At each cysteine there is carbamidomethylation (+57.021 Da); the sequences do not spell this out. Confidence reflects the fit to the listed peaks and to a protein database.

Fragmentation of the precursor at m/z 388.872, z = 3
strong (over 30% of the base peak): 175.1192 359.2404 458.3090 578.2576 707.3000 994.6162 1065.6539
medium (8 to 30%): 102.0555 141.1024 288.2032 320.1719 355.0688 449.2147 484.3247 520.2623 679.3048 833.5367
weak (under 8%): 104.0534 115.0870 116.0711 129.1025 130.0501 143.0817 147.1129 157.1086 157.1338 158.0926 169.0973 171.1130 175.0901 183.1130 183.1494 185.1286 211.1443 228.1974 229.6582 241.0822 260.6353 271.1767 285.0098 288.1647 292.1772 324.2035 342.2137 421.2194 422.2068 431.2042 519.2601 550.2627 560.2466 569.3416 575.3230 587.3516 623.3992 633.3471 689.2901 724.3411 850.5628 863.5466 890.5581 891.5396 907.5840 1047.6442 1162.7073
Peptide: RYEEEVALR
Reliability: 99%
PTMs: none; Calculated mass: 1163.5935 Da; Backbone bonds with an ion: 7 of 8; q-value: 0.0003; Neutral mass: 1163.594 Da; Order not shown by the fragments: R1-Y2
Fragment annotation: 175.1192 (y1), 288.2032 (y2), 359.2404 (y3), 458.3090 (y4), 229.6582 (y4++), 587.3516 (y5), 320.1719 (b2), 449.2147 (b3), 578.2576 (b4), 707.3000 (b5), 157.1086 (y1-H2O), 158.0926 (y1-NH3), 271.1767 (y2-NH3), 342.2137 (y3-NH3), 569.3416 (y5-H2O), 431.2042 (b3-H2O), 560.2466 (b4-H2O), 689.2901 (b5-H2O), 292.1772 (a2), 421.2194 (a3), 550.2627 (a4), 679.3048 (a5), 157.1338 (int. AL-CO), 171.1130 (int. VA), 185.1286 (int. AL), 102.0555 (imm E)

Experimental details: Taxonomy: Mus musculus. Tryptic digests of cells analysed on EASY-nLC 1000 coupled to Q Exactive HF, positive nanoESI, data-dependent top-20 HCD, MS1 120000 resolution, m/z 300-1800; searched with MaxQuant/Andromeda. The digesting enzyme was trypsin. Instrument for these spectra: Q Exactive HF. These are deconvoluted peaks, so an ion of higher charge, the precursor included, can appear at its 1+ m/z.